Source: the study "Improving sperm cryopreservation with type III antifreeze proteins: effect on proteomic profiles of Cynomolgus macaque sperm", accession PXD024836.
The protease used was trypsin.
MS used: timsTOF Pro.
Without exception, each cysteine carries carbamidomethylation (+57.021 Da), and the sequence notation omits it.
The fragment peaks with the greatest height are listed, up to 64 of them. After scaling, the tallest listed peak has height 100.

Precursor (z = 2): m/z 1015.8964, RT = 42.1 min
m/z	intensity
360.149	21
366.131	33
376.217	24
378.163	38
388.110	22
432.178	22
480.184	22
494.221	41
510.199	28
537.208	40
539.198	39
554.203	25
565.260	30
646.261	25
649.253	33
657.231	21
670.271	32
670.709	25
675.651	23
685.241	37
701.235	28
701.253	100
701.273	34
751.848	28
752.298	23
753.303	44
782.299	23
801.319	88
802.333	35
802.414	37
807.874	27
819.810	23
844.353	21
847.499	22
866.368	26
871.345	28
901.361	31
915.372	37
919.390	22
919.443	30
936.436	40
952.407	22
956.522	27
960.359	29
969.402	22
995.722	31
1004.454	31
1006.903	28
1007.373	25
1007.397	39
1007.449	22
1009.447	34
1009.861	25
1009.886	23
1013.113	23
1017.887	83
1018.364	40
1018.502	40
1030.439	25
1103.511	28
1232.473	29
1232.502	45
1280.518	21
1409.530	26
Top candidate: ETFCYVAMNYEEEM[+15.9949]AK
Reliability: fairly high
Elemental formula: C87H127N19O31S3 | Matched intensity: 18% | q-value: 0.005 | Observed mass: 2029.778 Da
Peaks accounted for:
494.221 → y4
752.298 → y6 +EE
915.372 → y7 +Y
378.163 → b3 +ETF
701.253 → b5 +CY
871.345 → b7 +VA
360.149 → b3-H2O
782.299 → b6-H2O
1006.903 → p-H2O^2
1007.397 → p-NH3^2